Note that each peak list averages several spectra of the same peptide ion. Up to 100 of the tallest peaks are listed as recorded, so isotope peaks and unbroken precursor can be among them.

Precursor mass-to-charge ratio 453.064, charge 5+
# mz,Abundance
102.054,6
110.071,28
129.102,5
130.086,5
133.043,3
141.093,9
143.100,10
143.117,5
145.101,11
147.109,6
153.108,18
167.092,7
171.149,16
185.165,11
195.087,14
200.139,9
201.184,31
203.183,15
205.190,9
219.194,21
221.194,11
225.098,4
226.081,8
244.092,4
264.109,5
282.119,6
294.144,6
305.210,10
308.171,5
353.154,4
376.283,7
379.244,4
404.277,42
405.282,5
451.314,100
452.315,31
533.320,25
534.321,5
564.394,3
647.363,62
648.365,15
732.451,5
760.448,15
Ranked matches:
1. [iTRAQ8plex]-VENIVVIGHSAC[Carbamidomethyl]GGIK[iTRAQ8plex] (90%)
Matched intensity: 68%
Backbone bonds with an ion: 6 of 15
Residues whose order the peaks leave open: V5-G14
Ions assigned: y1+ at 451.314 | y2+ at 564.394 | b1+ at 404.277 | b2+ at 533.320 | b3+ at 647.363 | b4+ at 760.448 | a1+ at 376.283 | a4+ at 732.451 | internal-GH-CO at 167.092 | internal-GH at 195.087 | internal-HS at 225.098 | internal-EN-H2O at 226.081 | internal-EN at 244.092 | internal-GHS-H2O at 264.109 | internal-GHS at 282.119 | internal-IGH at 308.171 | internal-GHSA at 353.154 | E immonium at 102.054 | H immonium at 110.071 | C(cam) immonium at 133.043 | whole tag at 305.210 | b1+ isotope at 405.282 | y1+ isotope at 452.315 | b2+ isotope at 534.321 | b3+ isotope at 648.365

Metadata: The sample is from Arabidopsis thaliana. Fragmentation | HCD.